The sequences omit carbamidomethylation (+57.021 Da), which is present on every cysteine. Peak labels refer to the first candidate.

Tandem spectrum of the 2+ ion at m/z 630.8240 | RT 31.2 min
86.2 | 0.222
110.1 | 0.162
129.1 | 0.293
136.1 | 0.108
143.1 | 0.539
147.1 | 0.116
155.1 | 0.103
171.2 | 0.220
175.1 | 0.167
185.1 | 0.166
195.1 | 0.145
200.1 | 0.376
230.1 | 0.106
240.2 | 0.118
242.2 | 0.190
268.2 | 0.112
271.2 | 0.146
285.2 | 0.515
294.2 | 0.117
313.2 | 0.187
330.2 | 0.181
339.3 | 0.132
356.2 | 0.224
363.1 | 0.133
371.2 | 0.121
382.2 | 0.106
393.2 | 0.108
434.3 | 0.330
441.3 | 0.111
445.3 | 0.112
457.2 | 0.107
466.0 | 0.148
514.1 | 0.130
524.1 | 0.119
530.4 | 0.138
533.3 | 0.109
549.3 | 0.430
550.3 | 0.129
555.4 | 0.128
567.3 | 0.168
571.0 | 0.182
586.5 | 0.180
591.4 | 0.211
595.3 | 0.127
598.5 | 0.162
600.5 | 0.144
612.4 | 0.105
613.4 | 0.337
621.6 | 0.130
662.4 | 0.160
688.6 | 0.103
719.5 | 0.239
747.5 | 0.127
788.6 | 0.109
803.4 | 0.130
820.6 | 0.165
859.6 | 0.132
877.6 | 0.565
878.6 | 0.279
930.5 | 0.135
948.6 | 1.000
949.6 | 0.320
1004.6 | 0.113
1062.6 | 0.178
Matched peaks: 147.1 -> y(1) | 363.1 -> y(3) | 434.3 -> y(4) | 549.3 -> y(5) | 662.4 -> y(6) | 719.5 -> y(7) | 820.6 -> y(8) | 877.6 -> y(9) | 948.6 -> y(10) | 143.1 -> b(2) | 200.1 -> b(3) | 313.2 -> b(4) | 441.3 -> b(6) | 129.1 -> y(1)-H2O | 803.4 -> y(8)-NH3 | 930.5 -> y(10)-H2O | 285.2 -> a(4) | 356.2 -> a(5) | 86.2 -> imm L/I | 550.3 -> y(5) iso1 | 878.6 -> y(9) iso1 | 949.6 -> y(10) iso1
Top candidate: AAGIAGTGLN(+0.98)ASEK, 99%
Modified residues: deamidation on N10 | Error: -1.8 ppm | Bonds covered: 11 of 13 | Species: Toxoplasma gondii | Measured neutral mass: 1259.633 Da

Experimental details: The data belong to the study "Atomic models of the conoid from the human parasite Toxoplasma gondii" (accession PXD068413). The sample originates from Toxoplasma gondii. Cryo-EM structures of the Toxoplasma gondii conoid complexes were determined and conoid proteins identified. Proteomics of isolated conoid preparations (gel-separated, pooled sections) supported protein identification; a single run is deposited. Proteins were proteolysed with trypsin. Measurements were performed with Orbitrap Eclipse as the instrument. MS2 resolution: low (0.5 m/z tolerance).